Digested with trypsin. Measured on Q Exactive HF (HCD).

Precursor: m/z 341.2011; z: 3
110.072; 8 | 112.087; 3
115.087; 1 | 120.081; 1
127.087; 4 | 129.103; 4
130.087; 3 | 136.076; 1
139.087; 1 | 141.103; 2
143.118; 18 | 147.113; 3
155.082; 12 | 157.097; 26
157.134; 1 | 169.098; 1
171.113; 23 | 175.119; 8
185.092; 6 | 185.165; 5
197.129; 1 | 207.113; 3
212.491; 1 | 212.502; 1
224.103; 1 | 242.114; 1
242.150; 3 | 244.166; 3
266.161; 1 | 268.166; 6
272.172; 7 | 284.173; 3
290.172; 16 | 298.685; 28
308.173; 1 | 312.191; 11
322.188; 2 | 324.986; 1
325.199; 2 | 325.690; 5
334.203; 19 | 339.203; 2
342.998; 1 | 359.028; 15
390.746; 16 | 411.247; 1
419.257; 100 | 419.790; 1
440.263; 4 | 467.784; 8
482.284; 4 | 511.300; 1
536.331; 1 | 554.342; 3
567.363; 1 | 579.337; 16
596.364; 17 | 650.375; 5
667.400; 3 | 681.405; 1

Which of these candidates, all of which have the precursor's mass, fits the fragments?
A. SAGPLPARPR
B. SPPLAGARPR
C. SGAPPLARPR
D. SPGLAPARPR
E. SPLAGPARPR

Selected: D, SPGLAPARPR.

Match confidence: secure, 99%
Peak annotations:
175.119 y1
272.172 y2
596.364 y5
298.685 y5(2+)
667.400 y6
334.203 y6(2+)
390.746 y7(2+)
419.257 y8(2+)
467.784 y9(2+)
312.191 y9(3+)
185.092 b2
242.114 b3
411.247 y3-17
482.284 y4-17
579.337 y5-17
290.172 y5-17(2+)
650.375 y6-17
325.690 y6-17(2+)
224.103 b3-18
157.097 a2
511.300 precursor(2+)
127.087 internal PG-28
141.103 internal AP-28
143.118 internal GL-28
155.082 internal PG
169.098 internal AP
171.113 internal GL
242.150 internal GLA
268.166 internal PGL
325.199 internal PAR
339.203 internal PGLA
112.087 immonium R-17